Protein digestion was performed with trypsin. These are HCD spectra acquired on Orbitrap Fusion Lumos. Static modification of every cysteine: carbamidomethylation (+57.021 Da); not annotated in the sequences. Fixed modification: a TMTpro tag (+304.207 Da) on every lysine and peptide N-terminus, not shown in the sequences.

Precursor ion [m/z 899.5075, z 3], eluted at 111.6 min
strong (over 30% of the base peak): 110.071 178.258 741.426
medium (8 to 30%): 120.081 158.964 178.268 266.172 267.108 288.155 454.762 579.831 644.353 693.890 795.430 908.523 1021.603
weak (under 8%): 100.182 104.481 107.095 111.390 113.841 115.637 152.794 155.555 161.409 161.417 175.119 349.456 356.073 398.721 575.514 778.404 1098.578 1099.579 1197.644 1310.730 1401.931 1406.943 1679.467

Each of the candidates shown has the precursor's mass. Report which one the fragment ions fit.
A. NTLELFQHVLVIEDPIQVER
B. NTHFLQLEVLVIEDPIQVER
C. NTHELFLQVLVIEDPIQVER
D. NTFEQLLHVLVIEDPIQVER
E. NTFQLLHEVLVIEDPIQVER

Answer: E, NTFQLLHEVLVIEDPIQVER. b and y ion matches: 7 for A, 8 for B, 7 for C, 7 for D and 11 for E.

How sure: very strong
Peak labels:
y1	175.12
y6	741.43
y9	1098.58
y10	1197.64
y11	1310.73
b4	795.43
b5	908.52
b6	1021.60
b7^2+	579.83
b8^2+	644.35
b9^2+	693.89
b4-NH3	778.40
int(HE)	267.11
immonium H	110.07
immonium F	120.08
y9 13C	1099.58